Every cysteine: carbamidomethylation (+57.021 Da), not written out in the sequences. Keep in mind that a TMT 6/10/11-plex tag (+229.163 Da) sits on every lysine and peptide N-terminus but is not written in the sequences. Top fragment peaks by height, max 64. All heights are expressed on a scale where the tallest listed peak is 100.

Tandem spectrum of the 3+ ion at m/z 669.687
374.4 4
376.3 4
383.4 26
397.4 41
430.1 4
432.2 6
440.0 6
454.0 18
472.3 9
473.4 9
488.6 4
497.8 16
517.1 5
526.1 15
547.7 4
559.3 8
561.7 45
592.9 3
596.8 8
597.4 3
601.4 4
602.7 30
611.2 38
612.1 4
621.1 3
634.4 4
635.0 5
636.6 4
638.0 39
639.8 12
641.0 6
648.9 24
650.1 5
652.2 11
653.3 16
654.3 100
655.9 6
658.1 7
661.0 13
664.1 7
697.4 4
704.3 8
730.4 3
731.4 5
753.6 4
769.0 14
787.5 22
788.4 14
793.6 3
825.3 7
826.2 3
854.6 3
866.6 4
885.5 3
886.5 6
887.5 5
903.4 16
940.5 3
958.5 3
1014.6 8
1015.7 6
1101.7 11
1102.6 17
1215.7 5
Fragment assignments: 472.3 -> y4+, 601.4 -> y5+, 730.4 -> y6+, 787.5 -> y7+, 886.5 -> y8+, 1014.6 -> y10+, 1101.7 -> y11+, 753.6 -> y15++, 559.3 -> b4+, 793.6 -> b6+, 397.4 -> b6++, 454.0 -> b7++, 497.8 -> b8++, 526.1 -> b9++, 561.7 -> b10++, 611.2 -> b11++, 639.8 -> b12++, 704.3 -> b13++, 903.4 -> b16++, 602.7 -> b16+++, 788.4 -> y7+ isotope, 1015.7 -> y10+ isotope
Best match: SQGGPHLSGAVGEEIRPS (near certain, 99%)
Mods: only the fixed ones
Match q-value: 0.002
Neutral mass: 2006.039 Da

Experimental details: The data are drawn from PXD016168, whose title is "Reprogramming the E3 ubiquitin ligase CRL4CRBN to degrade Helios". Species: Homo sapiens. The protease used was trypsin. The measurements used Orbitrap Fusion Lumos as the mass spectrometer and CID for fragmentation. Fragment masses are of low resolution, good to about 0.5 m/z.